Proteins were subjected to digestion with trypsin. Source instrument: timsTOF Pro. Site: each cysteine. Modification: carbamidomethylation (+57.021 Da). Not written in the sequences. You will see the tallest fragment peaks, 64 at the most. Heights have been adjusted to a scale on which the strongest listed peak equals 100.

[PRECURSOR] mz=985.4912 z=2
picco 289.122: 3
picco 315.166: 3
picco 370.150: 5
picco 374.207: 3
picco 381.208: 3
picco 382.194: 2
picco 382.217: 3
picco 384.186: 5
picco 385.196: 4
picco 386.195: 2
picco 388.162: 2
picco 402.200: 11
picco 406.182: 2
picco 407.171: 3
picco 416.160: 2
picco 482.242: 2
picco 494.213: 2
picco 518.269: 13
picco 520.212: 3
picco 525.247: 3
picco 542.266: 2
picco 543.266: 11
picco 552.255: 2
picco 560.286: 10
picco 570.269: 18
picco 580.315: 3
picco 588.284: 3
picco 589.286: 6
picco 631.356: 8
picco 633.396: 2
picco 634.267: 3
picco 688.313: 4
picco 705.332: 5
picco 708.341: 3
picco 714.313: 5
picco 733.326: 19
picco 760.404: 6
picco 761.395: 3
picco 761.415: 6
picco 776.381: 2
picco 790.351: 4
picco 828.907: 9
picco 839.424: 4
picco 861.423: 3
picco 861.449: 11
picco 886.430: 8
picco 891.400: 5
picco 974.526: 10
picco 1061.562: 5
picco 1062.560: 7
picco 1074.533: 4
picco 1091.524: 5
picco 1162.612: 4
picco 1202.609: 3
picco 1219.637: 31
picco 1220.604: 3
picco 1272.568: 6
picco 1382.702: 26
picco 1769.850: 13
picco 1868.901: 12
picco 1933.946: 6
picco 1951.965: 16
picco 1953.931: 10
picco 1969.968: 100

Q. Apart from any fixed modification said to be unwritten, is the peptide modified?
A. The answer is no.

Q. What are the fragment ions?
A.
- y3, 381.21
- y4, 518.27
- y5, 631.36
- y6, 760.40
- y7, 861.45
- y8, 974.53
- y9, 1061.56
- y10, 1162.61
- y11, 1219.64
- y12, 1382.70
- y15, 1769.85
- y16, 1868.90
- b3, 315.17
- b4, 402.20
- b5, 588.28
- y11-NH3, 1202.61
- y13-NH3++, 776.38
- b4-H2O, 384.19
- b5-H2O, 570.27
- b6-H2O, 733.33
- b7-H2O, 790.35
- b8-H2O, 891.40
- b10-H2O, 1091.52
- a5, 560.29
- precursor, 1969.97
- NSW-H2O internal, 370.15
- NSW internal, 388.16
- WYG internal, 407.17

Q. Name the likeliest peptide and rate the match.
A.
* TVNSWYGTSLTELHSFK, high, 99%

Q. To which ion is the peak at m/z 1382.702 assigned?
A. mz=1382.702; ion=y12; description=the last 12 residues (YGTSLTELHSFK), charge 1+

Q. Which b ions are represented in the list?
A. b3, b4 and b5.